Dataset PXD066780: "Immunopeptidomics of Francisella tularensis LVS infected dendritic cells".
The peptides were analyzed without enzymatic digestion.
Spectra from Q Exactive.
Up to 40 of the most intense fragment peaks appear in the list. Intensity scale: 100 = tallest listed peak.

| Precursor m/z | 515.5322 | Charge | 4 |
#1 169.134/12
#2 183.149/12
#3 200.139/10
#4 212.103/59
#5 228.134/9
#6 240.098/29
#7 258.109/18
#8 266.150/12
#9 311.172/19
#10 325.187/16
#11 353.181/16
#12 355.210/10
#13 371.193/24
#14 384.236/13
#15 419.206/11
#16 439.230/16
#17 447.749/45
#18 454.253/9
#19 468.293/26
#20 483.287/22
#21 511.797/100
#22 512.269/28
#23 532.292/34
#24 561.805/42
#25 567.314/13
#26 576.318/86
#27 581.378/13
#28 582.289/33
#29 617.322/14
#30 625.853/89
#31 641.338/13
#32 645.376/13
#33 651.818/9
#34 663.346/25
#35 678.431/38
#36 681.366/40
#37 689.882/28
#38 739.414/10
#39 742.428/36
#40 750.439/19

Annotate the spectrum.
384.236 = y6^2+; 483.287 = y8^2+; 511.797 = y9^2+; 576.318 = y10^2+; 625.853 = y11^2+; 689.882 = y12^2+; 739.414 = y13^2+; 258.109 = b2; 371.193 = b3; 582.289 = b5; 750.439 = y6-NH3; 567.314 = y10-H2O^2+; 240.098 = b2-H2O; 353.181 = b3-H2O; 663.346 = b6-H2O; 200.139 = VQ-CO internal; 212.103 = PN internal; 228.134 = VQ internal; 311.172 = PNV internal; 325.187 = LPN internal; 439.230 = PNVQ internal

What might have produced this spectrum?
EQLPNVQVEGPTPNRPRK, 0.99